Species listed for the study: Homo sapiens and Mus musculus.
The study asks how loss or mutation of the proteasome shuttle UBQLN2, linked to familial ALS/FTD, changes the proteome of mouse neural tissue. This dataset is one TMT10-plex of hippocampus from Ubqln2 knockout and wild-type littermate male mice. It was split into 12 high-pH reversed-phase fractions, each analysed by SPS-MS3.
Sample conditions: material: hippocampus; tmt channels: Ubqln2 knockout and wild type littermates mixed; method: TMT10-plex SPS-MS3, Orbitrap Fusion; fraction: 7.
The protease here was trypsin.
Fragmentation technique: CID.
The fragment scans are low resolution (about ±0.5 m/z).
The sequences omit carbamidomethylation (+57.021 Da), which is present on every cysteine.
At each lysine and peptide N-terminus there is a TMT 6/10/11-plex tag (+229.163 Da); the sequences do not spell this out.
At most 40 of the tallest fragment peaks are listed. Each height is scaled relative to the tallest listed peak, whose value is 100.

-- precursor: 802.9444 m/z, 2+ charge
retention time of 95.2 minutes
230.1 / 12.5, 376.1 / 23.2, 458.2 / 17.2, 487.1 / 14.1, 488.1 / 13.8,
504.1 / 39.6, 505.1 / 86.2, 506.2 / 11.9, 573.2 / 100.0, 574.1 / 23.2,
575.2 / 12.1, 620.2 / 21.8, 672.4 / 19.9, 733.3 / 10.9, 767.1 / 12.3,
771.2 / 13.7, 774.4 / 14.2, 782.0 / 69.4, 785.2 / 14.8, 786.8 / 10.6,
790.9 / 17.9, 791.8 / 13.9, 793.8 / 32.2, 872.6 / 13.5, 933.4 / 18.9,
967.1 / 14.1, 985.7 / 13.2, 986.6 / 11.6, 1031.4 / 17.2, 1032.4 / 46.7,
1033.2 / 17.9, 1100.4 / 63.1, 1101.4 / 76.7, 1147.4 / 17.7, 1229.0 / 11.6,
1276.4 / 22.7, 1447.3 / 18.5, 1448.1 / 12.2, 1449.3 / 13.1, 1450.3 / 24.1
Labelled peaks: 376.1 [y(1)] | 458.2 [b(2)] | 487.1 [y(2)-H2O] | 505.1 [y(2)] | 506.2 [y(2) iso1] | 573.2 [b(3)] | 574.1 [b(3) iso1] | 620.2 [y(3)] | 672.4 [b(4)] | 733.3 [y(4)] | 793.8 [precursor-H2O(2+)] | 933.4 [y(6)] | 1032.4 [y(7)] | 1033.2 [y(7) iso1] | 1100.4 [b(8)] | 1147.4 [y(8)] | 1276.4 [y(9)]
Putative peptide: VEDVEALDQ(deam)K
Estimated confidence: strong
Modifications: deamidation on Q9; Formula: C64[13C]8H119N13[15N]2O25; Monoisotopic mass: 1603.8711 Da; Cleavages seen: 8 of 9; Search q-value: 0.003; Stretches of unproven order: E5-A6